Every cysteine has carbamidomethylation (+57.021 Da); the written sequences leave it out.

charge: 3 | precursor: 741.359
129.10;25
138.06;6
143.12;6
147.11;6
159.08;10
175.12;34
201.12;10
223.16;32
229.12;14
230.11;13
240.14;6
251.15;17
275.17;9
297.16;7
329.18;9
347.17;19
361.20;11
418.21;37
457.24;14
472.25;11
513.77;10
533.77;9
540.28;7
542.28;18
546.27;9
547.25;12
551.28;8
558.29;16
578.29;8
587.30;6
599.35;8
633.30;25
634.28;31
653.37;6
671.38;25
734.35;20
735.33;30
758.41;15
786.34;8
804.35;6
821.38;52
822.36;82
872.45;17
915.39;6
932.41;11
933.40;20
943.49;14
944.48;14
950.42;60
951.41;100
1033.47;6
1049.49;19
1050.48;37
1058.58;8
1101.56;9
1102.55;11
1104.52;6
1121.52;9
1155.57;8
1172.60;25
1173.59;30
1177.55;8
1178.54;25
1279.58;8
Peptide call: KAEGATLSNATGAVESTSQ(deam)AGDR
Estimated probability: 70%
Could also be: anything else 30%
Precursor neutral mass: 2221.055 Da
Fragment ions:
159.08: TG internal
175.12: y1
201.12: LS internal
229.12: VE internal
230.11: GAT internal
329.18: b3
347.17: y3
418.21: y4
457.24: b5
472.25: b10^2+
513.77: b11-18^2+
540.28: b6-18
542.28: b12-18^2+
547.25: y5
551.28: b12^2+
558.29: b6
578.29: b13-17^2+
634.28: y6
653.37: b7-18
671.38: b7
735.33: y7
758.41: b8
804.35: y8-18
822.36: y8
872.45: b9
933.40: y9-18
943.49: b10
951.41: y9
1050.48: y10
1101.56: b12
1121.52: y11
1155.57: b13-17
1172.60: b13
1178.54: y12
1279.58: y13

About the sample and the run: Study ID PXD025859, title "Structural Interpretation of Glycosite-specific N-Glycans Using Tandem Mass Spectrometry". Experimental condition: organism: Mus musculus; material: brain; treatment: untreated; extract: MAX glycopeptide enrichment. Enzyme: trypsin. Precursors were fragmented using HCD; instrument: Orbitrap Fusion Lumos.